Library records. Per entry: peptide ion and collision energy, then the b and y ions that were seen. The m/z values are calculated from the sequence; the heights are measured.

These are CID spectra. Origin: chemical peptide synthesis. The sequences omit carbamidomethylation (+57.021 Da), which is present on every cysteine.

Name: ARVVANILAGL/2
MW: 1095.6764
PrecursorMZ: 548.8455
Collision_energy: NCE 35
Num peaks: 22
189.123 14 y2
228.146 1 b2
260.160 23 y3
327.214 2 b3
362.727 9 b7^2+
373.245 21 y4
419.269 42 b8^2+
426.282 21 b4
454.787 100 b9^2+
483.298 61 b10^2+
486.329 8 y5
497.319 10 b5
513.327 9 y10^2+
600.372 5 y6
611.362 10 b6
671.409 6 y7
724.446 41 b7
770.477 1 y8
837.531 72 b8
869.545 1 y9
908.568 52 b9
965.589 17 b10

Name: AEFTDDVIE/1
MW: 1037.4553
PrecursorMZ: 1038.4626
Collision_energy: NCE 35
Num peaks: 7
564.230 4 b5
590.267 4 y5
679.257 7 b6
691.314 6 y6
778.325 77 b7
838.383 7 y7
891.409 100 b8

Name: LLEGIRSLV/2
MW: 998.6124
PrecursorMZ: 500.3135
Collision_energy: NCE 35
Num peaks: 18
227.175 40 b2
231.170 2 y2
318.202 2 y3
356.218 12 b3
385.232 6 b7^2+
387.229 10 y7^2+
413.239 5 b4
441.774 65 b8^2+
443.771 14 y8^2+
474.303 21 y4
526.324 8 b5
587.388 7 y5
644.409 43 y6
682.425 6 b6
769.457 9 b7
773.452 100 y7
882.541 16 b8
886.536 4 y8

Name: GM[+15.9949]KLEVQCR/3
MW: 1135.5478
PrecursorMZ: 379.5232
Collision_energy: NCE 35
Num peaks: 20
175.119 12 y1
205.064 7 b2
223.625 16 b4^2+
232.108 13 y3^2+
281.642 27 y4^2+
288.147 16 b5^2+
333.159 12 b3
335.150 52 y2
337.681 54 b6^2+
346.163 27 y5^2+
401.710 16 b7^2+
402.705 12 y6^2+
446.243 28 b4
463.208 100 y3
466.753 66 y7^2+
481.725 7 b8^2+
540.270 30 y8^2+
562.277 19 y4
575.286 31 b5
674.354 9 b6

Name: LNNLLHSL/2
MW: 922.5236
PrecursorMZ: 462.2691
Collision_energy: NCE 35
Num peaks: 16
219.134 13 y2
228.134 51 b2
342.177 30 b3
348.706 6 y6^2+
353.206 4 b6^2+
356.193 47 y3
396.722 28 b7^2+
405.727 45 y7^2+
455.261 34 b4
469.277 49 y4
568.345 13 b5
582.361 30 y5
696.404 100 y6
705.404 19 b6
792.436 9 b7
810.447 28 y7

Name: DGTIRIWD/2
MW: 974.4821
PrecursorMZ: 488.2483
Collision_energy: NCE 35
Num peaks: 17
173.056 5 b2
272.148 2 b5^2+
274.103 27 b3
320.124 43 y2
328.690 2 b6^2+
351.700 2 y5^2+
387.187 11 b4
402.224 14 y6^2+
421.730 100 b7^2+
430.735 8 y7^2+
433.208 15 y3
543.289 22 b5
589.309 46 y4
656.373 55 b6
702.393 49 y5
803.441 6 y6
842.452 45 b7

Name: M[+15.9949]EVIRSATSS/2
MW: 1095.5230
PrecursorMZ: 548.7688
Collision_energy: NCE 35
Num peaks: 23
193.082 18 y2
277.085 28 b2
294.130 17 y3
323.173 1 b5^2+
361.196 1 y7^2+
365.167 2 y4
366.689 4 b6^2+
376.154 79 b3
402.208 10 b7^2+
452.199 12 y5
452.731 60 b8^2+
475.251 17 y9^2+
489.238 29 b4
496.247 85 b9^2+
608.300 59 y6
645.339 20 b5
721.384 100 y7
732.371 10 b6
803.408 59 b7
820.452 52 y8
904.456 71 b8
949.495 4 y9
991.488 5 b9

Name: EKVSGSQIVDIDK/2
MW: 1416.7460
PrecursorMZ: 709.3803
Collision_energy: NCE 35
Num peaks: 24
258.145 7 b2
262.140 10 y2
357.213 27 b3
375.224 27 y3
444.245 7 b4
487.761 3 y9^2+
490.251 27 y4
522.272 3 b10^2+
578.814 10 b11^2+
588.299 7 b6
589.319 23 y5
636.328 33 b12^2+
644.859 63 y12^2+
702.403 13 y6
829.441 13 b8
830.462 10 y7
917.494 13 y8
928.510 13 b9
974.515 40 y9
1043.537 27 b10
1061.547 100 y10
1156.621 13 b11
1160.616 63 y11
1271.648 27 b12

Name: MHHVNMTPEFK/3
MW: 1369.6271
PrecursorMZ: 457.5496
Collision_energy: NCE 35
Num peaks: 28
147.113 5 y1
203.586 2 b3^2+
253.121 4 b4^2+
260.642 15 y4^2+
269.107 8 b2
294.181 50 y2
310.142 30 b5^2+
311.166 15 y5^2+
375.662 20 b6^2+
376.686 11 y6^2+
406.166 16 b3
423.224 5 y3
426.186 49 b7^2+
433.707 6 y7^2+
474.713 8 b8^2+
483.242 4 y8^2+
505.234 6 b4
520.277 100 y4
539.234 45 b9^2+
551.771 9 y9^2+
612.768 8 b10^2+
619.277 11 b5
620.301 45 y10^2+
621.324 29 y5
750.317 6 b6
752.365 11 y6
851.365 8 b7
866.408 2 y7

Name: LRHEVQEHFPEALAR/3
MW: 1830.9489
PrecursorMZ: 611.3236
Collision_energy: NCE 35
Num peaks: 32
270.192 2 b2
318.185 1 b5^2+
328.690 5 y6^2+
382.214 2 b6^2+
402.224 3 y7^2+
407.251 2 b3
430.277 7 y4
446.735 5 b7^2+
470.754 6 y8^2+
515.265 71 b8^2+
535.275 2 y9^2+
536.294 7 b4
559.320 5 y5
588.799 85 b9^2+
599.304 4 y10^2+
635.362 5 b5
637.325 2 b10^2+
648.838 9 y11^2+
656.373 100 y6
701.847 5 b11^2+
713.360 2 y12^2+
737.365 4 b12^2+
763.421 6 b6
781.889 8 y13^2+
793.907 4 b13^2+
803.441 26 y7
829.426 5 b14^2+
892.464 14 b7
940.500 3 y8
1029.522 5 b8
1069.542 1 y9
1176.591 2 b9

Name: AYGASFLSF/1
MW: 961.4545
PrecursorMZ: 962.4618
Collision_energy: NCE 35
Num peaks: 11
363.166 3 b4
366.202 2 y3
450.198 4 b5
513.271 6 y4
597.267 31 b6
600.303 9 y5
671.340 3 y6
710.351 100 b7
728.361 21 y7
797.383 73 b8
891.425 2 y8

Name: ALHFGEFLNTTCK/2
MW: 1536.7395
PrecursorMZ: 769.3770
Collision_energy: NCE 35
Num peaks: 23
307.143 3 y2
322.187 15 b3
408.191 2 y3
469.256 8 b4
509.239 4 y4
526.277 3 b5
608.787 1 y10^2+
623.282 11 y5
655.320 8 b6
677.316 100 y11^2+
733.858 4 y12^2+
736.366 8 y6
802.388 6 b7
883.434 13 y7
915.472 9 b8
1012.477 7 y8
1029.515 5 b9
1069.498 46 y9
1130.563 3 b10
1216.567 38 y10
1231.611 2 b11
1353.626 2 y11
1391.641 1 b12

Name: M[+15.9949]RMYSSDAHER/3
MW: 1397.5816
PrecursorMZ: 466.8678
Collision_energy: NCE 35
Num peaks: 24
175.119 5 y1
221.114 15 y3^2+
256.632 35 y4^2+
299.627 1 b4^2+
304.162 15 y2
314.146 10 y5^2+
343.143 5 b5^2+
357.662 10 y6^2+
401.178 6 y7^2+
435.184 10 b3
441.220 24 y3
444.173 10 b7^2+
512.258 13 y4
548.221 8 b9^2+
598.248 11 b4
612.742 6 b10^2+
626.280 100 y10^2+
627.284 18 y5
685.280 6 b5
714.317 8 y6
772.312 3 b6
801.349 3 y7
887.339 15 b7
958.376 3 b8

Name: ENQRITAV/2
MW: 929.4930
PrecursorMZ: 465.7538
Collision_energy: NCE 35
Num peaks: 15
189.123 64 y2
244.093 7 b2
290.171 27 y3
321.172 14 b5^2+
344.211 2 y6^2+
372.151 39 b3
403.255 14 y4
407.214 100 b7^2+
528.253 7 b4
559.356 11 y5
641.337 25 b5
687.415 16 y6
742.384 50 b6
801.458 5 y7
813.421 25 b7